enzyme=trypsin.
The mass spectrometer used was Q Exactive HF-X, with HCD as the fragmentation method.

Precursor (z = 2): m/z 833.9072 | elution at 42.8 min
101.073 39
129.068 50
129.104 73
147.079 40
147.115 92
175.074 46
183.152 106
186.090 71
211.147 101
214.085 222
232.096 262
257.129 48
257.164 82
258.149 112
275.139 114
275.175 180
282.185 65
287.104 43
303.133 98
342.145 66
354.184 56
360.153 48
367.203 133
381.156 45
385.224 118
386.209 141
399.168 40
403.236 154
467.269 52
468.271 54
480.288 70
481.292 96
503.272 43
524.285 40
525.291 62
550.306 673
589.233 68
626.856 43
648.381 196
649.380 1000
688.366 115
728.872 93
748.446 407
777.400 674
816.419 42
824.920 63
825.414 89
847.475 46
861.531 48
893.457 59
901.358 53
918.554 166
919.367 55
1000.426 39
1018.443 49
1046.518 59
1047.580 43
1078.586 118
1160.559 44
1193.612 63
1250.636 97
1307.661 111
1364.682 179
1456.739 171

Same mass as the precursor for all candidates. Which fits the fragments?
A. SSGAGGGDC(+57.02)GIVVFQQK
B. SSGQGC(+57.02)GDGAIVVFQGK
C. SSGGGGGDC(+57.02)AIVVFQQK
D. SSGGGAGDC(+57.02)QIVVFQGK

A, namely SSGAGGGDC(+57.02)GIVVFQQK. Matched fragment ions of the b and y series: 18 for A, 8 for B, 10 for C and 7 for D.

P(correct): 0.99
Interpreted peaks: 649.380 y5; 550.306 y4; 748.446 y6; 232.096 b3; 214.085 b3-H2O; 275.175 y2; 1364.682 y13; 918.554 y8; 403.236 y3; 386.209 y3-NH3; 385.224 y3-H2O; 1078.586 y9; 275.139 a4; 258.149 y2-NH3; 1307.661 y12; 303.133 b4; 1250.636 y11; 147.115 y1; 257.164 y2-H2O; 129.104 y1-H2O; 186.090 internal GAG; 589.233 b8; 342.145 b5-H2O; 1193.612 y10; 919.367 b11; 901.358 b11-H2O; 129.068 internal GA; 1018.443 b12; 257.129 internal QQ; 360.153 b5; 861.531 y7; 175.074 b2; 287.104 internal GGGD; 503.272 internal VFQQ; 399.168 b6-H2O; 147.079 a2; 101.073 Q immonium; 1000.426 b12-H2O